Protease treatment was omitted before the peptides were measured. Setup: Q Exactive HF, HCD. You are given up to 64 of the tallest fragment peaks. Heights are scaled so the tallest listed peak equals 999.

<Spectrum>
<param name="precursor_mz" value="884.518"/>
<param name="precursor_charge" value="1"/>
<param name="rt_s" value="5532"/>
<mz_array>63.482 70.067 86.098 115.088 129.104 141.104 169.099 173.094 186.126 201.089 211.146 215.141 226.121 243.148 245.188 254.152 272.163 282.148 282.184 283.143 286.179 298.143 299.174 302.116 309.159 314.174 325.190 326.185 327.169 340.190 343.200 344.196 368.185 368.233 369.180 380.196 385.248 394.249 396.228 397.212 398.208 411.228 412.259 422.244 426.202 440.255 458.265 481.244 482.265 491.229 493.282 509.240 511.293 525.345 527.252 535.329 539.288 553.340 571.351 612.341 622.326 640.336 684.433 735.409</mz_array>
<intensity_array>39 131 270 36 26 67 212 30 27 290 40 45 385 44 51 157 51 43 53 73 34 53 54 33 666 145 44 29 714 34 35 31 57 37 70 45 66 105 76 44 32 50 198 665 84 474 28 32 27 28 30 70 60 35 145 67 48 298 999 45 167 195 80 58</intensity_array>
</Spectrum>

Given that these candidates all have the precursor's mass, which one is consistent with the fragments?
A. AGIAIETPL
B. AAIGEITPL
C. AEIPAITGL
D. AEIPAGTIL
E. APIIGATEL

The answer is AEIPAGTIL, option D.

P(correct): 0.99
Matched peaks: y2 at 245.188 | y6 at 571.351 | y7 at 684.433 | b2 at 201.089 | b3 at 314.174 | b4 at 411.228 | b5 at 482.265 | b6 at 539.288 | b7 at 640.336 | y4-18 at 385.248 | y6-18 at 553.340 | b7-18 at 622.326 | b8-18 at 735.409 | a2 at 173.094 | a3 at 286.179 | a6 at 511.293 | a7 at 612.341 | int PAG at 226.121 | int GTI-18 at 254.152 | int GTI at 272.163 | int IPA at 282.184 | int PAGT at 327.169 | int EIP at 340.190 | int AGTI at 343.200 | int PAGTI at 440.255 | imm P at 70.067 | imm L/I at 86.098